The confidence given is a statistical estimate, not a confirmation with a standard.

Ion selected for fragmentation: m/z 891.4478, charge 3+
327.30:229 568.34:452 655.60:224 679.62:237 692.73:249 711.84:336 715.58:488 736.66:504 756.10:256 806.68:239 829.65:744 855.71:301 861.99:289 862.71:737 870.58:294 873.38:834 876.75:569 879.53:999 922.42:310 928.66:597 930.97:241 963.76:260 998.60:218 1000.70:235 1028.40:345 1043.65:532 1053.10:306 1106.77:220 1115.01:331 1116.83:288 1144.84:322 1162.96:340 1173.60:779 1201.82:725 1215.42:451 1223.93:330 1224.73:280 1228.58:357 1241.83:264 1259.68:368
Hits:
* K(+8.01)SDEPIALTYDETGTDVNFGALTAK(+8.01) [high, 99%]
Mods: a heavy SILAC label on K1 and a heavy SILAC label on K25
Chemical formula: C104[13C]12H182N24[15N]4O43
Monoisotopic mass: 2671.3200 Da
Mass error: +0.6 ppm
Explained intensity: 60%
Bonds covered: 12 of 24
Source protein: Probable malate:quinone oxidoreductase 1 (mqo1, P65421)
Protein positions: 166-190
Species: Staphylococcus aureus
Neutral mass: 2671.322 Da
Labelled peaks:
| m/z | ion |
|---|---|
| 327.30 | y3 |
| 568.34 | y6 |
| 715.58 | y7 |
| 736.66 | b13²⁺ |
| 756.10 | b14-H2O²⁺ |
| 806.68 | b15-H2O²⁺ |
| 829.65 | y8 |
| 855.71 | y16²⁺ |
| 862.71 | b8 |
| 873.38 | b16²⁺ |
| 922.42 | b17²⁺ |
| 928.66 | y9 |
| 963.76 | b9 |
| 1043.65 | y10 |
| 1053.10 | b19²⁺ |
| 1144.84 | y11 |
| 1173.60 | b22²⁺ |
| 1201.82 | y12 |
| 1215.42 | b23-H2O²⁺ |
| 1241.83 | b11 |
| 1259.68 | b24²⁺ |

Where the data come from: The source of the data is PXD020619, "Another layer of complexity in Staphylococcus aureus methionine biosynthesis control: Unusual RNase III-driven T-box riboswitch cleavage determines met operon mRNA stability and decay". Sampled organism(s): Staphylococcus aureus subsp. aureus str. Newman. Experimental condition: strain: Newman; material: cells; medium: chemically defined medium without methionine; treatment: methionine addition after methionine deprivation; dose: 10 mM methionine. The digesting enzyme was trypsin. Low-resolution MS/MS; allow 0.5 m/z on fragment masses.